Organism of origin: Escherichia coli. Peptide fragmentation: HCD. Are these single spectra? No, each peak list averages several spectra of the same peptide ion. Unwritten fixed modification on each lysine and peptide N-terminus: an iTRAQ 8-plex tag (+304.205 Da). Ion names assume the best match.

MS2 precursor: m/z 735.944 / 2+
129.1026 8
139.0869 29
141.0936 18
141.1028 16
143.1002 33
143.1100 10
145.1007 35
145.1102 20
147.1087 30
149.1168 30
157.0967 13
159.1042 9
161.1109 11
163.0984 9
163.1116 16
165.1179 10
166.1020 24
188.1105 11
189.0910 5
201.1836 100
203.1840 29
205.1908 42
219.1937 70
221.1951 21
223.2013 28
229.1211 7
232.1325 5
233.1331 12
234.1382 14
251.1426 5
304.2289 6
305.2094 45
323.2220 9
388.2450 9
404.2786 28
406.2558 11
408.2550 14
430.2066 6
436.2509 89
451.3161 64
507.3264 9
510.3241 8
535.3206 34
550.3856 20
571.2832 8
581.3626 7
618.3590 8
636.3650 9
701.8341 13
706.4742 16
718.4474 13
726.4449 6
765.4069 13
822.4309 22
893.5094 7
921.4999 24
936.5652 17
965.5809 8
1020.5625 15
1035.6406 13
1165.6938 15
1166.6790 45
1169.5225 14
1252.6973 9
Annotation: y1 +K 451.3161; y2 +V 550.3856; y4 +GV 706.4742; y6 +TE 936.5652; y7 +V 1035.6406; b1 +M 436.2509; b2 +V 535.3206; b3 +T 636.3650; b4 +E 765.4069; b5 +G 822.4309; b6 +V 921.4999; b7 +V 1020.5625; b3-18 618.3590; a1 408.2550; a2 507.3264; a6 893.5094; intact tag 305.2094
Rank 1: MVTEGVVK
Reliability: very high
Monoisotopic mass: 1469.8737 Da; Source protein: Translation initiation factor IF-2 (infB, P0A705); Protein positions: 816-823; Protein's organism: Escherichia coli; Order taken from the database: none